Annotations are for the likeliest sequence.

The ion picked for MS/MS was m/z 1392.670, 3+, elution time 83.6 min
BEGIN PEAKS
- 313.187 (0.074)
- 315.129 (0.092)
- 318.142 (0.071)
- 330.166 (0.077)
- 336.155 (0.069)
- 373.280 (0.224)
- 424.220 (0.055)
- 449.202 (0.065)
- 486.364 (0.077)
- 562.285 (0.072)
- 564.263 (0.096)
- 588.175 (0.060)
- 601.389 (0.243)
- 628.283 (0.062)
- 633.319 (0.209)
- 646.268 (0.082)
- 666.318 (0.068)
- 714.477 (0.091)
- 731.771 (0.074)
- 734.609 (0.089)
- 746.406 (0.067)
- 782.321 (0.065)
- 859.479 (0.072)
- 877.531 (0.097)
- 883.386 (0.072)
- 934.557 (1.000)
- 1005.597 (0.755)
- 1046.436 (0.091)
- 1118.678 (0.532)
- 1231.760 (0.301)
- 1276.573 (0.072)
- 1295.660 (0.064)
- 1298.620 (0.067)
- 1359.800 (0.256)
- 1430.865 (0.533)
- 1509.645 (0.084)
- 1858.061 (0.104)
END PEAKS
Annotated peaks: 373.28 -> y3; 486.36 -> y4; 601.39 -> y5; 714.48 -> y6; 877.53 -> y7; 934.56 -> y8; 1005.60 -> y9; 1118.68 -> y10; 1231.76 -> y11; 1430.87 -> y13; 1858.06 -> y17; 336.16 -> b3; 564.26 -> b5; 883.39 -> b8; 1046.44 -> b9; 318.14 -> b3-H2O; 313.19 -> internal-QIA; 315.13 -> internal-GEQ; 330.17 -> internal-TLD; 449.20 -> internal-GYID
Sequence: SFTLDFGDYQDGYYSVQTTEGEQIAQLIAGYIDIILK at M+1 (35%); else SFTLDFGDYQDGYYSVQ(deam)TTEGEQIAQLIAGYIDIILK (25%); else SFTLDFGDYQ(deam)DGYYSVQTTEGEQIAQLIAGYIDIILK (25%); else something else (15%)

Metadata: The sample under study is from Homo sapiens. Sample details: run type: fraction series; material: primary fibroblasts, quiescent; genotype: mixed 1:1: Atg5 knockout and wild type with vector; method: SILAC 13C6 Arg/Lys heavy (wild type) vs light (Atg5-/-), high-pH fractionation, Q Exactive; silac mix: heavy wild type plus vector, light Atg5-/-; fraction: fraction 7. Proteolysis: trypsin. Fragmentation used: HCD.